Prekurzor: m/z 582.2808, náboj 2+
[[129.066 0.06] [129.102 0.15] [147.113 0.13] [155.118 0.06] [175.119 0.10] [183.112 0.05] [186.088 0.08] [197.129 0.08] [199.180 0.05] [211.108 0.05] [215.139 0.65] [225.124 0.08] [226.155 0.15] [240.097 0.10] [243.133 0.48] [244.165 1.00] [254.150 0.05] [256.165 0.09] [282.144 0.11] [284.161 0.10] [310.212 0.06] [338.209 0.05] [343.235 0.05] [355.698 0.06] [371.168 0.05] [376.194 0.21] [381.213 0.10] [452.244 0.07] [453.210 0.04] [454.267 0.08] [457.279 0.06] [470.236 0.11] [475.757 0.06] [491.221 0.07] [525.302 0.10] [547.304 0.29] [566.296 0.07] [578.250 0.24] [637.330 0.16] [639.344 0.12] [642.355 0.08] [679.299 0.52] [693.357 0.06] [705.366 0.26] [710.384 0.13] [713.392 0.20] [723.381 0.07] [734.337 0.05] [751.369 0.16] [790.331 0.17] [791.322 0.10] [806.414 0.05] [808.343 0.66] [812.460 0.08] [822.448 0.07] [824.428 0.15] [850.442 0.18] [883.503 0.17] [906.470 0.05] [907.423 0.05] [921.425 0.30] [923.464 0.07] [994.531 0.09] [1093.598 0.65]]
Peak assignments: 175.119 [y1 +R], 376.194 [y3 +SN], 491.221 [y4 +D], 578.250 [y5 +S], 679.299 [y6 +T], 808.343 [y7 +E], 921.425 [y8 +I], 243.133 [b2 +EL], 790.331 [y7-H2O], 791.322 [y7-NH3], 225.124 [b2-H2O], 338.209 [b3-H2O], 215.139 [a2]
Hits:
1. ELIETSDSNR (99%)
Theoretical neutral mass: 1162.5466 Da; Precursor mass error: +0.4 ppm; Intensity explained: 36%; From protein: DotB (dotB, Q5ZS43); Residues: 182-191; Protein's organism: Legionella pneumophila; Observed mass: 1162.547 Da; Order taken from the database: E1-L2, S8-N9

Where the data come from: Species in the dataset: Legionella pneumophila subsp. pneumophila and Legionella pneumophila subsp. pneumophila str. Philadelphia 1. The sample: strain: Philadelphia 1 (ATCC 33152); extract: StrepXT affinity purification, SDS-PAGE gel band. Protein cleavage by trypsin. Data acquired on Orbitrap Exploris 240.